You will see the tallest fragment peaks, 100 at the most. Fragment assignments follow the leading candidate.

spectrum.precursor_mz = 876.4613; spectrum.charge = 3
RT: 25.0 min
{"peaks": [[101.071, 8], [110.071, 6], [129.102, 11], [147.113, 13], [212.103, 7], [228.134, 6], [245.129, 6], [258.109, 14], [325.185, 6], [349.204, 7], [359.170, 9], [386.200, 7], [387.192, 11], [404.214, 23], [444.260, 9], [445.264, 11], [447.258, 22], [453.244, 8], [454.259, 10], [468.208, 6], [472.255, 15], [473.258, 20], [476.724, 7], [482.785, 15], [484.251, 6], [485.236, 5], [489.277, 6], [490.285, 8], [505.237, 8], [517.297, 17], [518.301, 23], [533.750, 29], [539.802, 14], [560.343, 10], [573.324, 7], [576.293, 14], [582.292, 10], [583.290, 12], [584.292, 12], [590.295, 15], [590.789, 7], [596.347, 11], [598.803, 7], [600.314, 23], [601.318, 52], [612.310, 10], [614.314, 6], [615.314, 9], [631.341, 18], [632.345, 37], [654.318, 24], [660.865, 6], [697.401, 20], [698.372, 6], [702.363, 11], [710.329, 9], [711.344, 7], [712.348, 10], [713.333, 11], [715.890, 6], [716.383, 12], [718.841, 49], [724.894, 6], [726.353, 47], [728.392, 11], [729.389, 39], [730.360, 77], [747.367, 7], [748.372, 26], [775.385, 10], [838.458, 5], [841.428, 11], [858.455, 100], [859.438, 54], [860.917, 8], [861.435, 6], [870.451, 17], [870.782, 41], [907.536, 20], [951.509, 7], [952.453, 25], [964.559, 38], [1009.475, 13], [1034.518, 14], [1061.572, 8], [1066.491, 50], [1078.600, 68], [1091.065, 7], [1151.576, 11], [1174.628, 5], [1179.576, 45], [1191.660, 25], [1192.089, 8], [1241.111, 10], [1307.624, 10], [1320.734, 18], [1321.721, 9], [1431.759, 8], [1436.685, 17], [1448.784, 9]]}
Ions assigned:
y1+: 147.113
y4+: 447.258
y5+: 560.343
y6+: 697.401
y6++: 349.204
y8+: 907.536
y9+: 964.559
y9++: 482.785
y10+: 1078.600
y10++: 539.802
y11++: 596.347
y12+: 1320.734
y12++: 660.865
y13+: 1448.784
y13++: 724.894
y16++: 838.458
y18++: 951.509
b4+: 484.251
b5+: 612.310
b6+: 726.353
b8+: 952.453
b8++: 476.724
b9+: 1009.475
b9++: 505.237
b10+: 1066.491
b10++: 533.750
b11+: 1179.576
b11++: 590.295
b12+: 1307.624
b12++: 654.318
b13+: 1436.685
b13++: 718.841
b14++: 775.385
b16++: 860.917
b19++: 1034.518
b20++: 1091.065
b23++: 1241.111
y1-H2O+: 129.102
y8-H2O++: 445.264
y10-NH3+: 1061.572
y13-NH3+: 1431.759
y13-H2O++: 715.890
y13-NH3++: 716.383
b8-NH3++: 468.208
b13-NH3++: 710.329
a11+: 1151.576
p-H2O+++: 870.451
p-NH3+++: 870.782
internal NP: 212.103
internal IN: 228.134
internal EQ: 258.109
internal QEIN: 485.236
internal PEGGIQ: 582.292
immonium Q: 101.071
immonium H: 110.071
Best match: RPTEQNPEGGIQEINGPIHISNVK 99%
PTMs: none | Formula: C112H183N35O38 | Matched intensity: 52% | Bond coverage: 16 of 23 | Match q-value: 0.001 | Source protein: Large ribosomal subunit protein uL24 (rplX, B2UQM2) | Measured neutral mass: 2626.362 Da | Peptide ends: one end was not made by the enzyme | Residues whose order the peaks leave open: R1-E4, P7-E8, P17-I18, S21-V23

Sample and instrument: Organism(s): Akkermansia muciniphila ATCC BAA-835. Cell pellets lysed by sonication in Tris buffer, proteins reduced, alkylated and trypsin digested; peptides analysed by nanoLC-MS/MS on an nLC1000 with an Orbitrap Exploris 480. Sample details: strain: MucT (ATCC BAA-835); material: cells; medium: basal medium; treatment: vehicle control; time: 21 h. Peptides were produced with trypsin as the protease. Measured on Orbitrap Exploris 480 (HCD).